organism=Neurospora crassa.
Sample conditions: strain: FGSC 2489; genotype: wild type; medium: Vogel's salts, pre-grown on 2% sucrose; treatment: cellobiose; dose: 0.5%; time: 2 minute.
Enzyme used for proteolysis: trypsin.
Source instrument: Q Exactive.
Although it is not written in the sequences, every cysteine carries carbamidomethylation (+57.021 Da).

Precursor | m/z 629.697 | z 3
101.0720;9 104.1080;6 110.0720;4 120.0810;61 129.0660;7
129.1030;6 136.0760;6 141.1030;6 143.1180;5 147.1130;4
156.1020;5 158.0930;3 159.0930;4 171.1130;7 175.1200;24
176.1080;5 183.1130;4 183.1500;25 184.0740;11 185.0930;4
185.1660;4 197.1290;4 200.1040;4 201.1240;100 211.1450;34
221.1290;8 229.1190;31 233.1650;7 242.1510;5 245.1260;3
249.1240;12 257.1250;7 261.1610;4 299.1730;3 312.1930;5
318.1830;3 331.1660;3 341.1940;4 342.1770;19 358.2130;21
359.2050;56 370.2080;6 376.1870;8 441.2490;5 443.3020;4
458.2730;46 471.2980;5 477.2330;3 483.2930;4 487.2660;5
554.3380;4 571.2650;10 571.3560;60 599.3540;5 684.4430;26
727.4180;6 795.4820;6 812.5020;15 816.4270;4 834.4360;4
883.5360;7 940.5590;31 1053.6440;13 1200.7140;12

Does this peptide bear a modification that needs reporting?
None.

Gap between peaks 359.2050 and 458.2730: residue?
The two peaks differ by 99.0680; this matches valine (V), residue mass 99.0684.

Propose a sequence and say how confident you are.
1. DIFTPLFLGAQLLVPSR 99%

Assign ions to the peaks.
101.0720 -> immonium Q, 120.0810 -> immonium F, 129.0660 -> internal GA, 143.1180 -> internal LG-CO, 158.0930 -> y1-NH3, 171.1130 -> internal LG, 175.1200 -> y1, 183.1500 -> internal PL-CO, 185.0930 -> internal PS, 197.1290 -> internal VP, 200.1040 -> internal AQ, 201.1240 -> a2, 211.1450 -> internal PL, 221.1290 -> y4-NH3++, 229.1190 -> b2, 233.1650 -> internal IF-CO, 242.1510 -> internal QL, 245.1260 -> y2-NH3, 249.1240 -> internal FT, 257.1250 -> internal GAQ, 261.1610 -> internal IF, 312.1930 -> internal TPL, 318.1830 -> internal FLG, 341.1940 -> y3-H2O, 342.1770 -> y3-NH3, 358.2130 -> internal PLF, 359.2050 -> y3, 370.2080 -> internal LGAQ, 376.1870 -> b3, 441.2490 -> y4-NH3, 458.2730 -> y4, 471.2980 -> internal PLFL, 477.2330 -> b4, 571.3560 -> y5, 599.3540 -> internal PLFLGA, 684.4430 -> y6, 795.4820 -> y7-NH3, 812.5020 -> y7, 816.4270 -> b7-H2O, 834.4360 -> b7, 883.5360 -> y8, 940.5590 -> y9, 1053.6440 -> y10, 1200.7140 -> y11

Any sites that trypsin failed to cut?
Zero.